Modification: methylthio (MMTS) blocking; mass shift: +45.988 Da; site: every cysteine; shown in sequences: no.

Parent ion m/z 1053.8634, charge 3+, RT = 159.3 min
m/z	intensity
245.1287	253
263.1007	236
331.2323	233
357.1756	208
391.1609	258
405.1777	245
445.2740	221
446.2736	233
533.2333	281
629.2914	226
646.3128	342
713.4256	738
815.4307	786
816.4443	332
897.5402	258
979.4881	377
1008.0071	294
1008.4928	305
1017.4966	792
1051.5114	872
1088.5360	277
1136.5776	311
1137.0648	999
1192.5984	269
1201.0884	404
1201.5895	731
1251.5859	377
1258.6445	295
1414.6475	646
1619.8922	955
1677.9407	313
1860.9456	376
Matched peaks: {"331.2323": "y3+", "445.2740": "y4+", "815.4307": "y9+", "1017.4966": "y11+", "1088.5360": "y12+", "1251.5859": "y13+", "1414.6475": "y14+", "1860.9456": "y18+", "979.4881": "y19++", "1008.0071": "y20++", "1051.5114": "y21++", "1136.5776": "y23++", "1201.0884": "y24++", "405.1777": "b4+", "533.2333": "b5+", "646.3128": "b6+", "1201.5895": "b23++", "629.2914": "b6-NH3+", "1192.5984": "b23-H2O++", "263.1007": "FD internal", "357.1756": "DQL internal", "391.1609": "FDQ internal"}
Best candidate: AAFDQLLEGLSGPPLHVYYASDGGNAANLAK (0.99)
Formula: C142H215N37O45
Theoretical neutral mass: 3158.5673 Da
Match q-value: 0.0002
Protein match: Sulfite reductase [NADPH] subunit beta (MET5, P47169)
Taxon: Saccharomyces cerevisiae
Observed mass: 3158.568 Da

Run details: The biological material was derived from Saccharomyces cerevisiae. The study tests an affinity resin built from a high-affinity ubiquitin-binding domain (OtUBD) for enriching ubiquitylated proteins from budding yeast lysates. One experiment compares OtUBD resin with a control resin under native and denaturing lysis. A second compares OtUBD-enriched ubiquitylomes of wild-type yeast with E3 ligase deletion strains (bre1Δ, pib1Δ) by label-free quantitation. Experimental condition: material: whole cell lysate, affinity pulldown eluate; medium: YPD; time: mid-exponential phase. Digestion enzyme: trypsin. Which instrument? Q Exactive.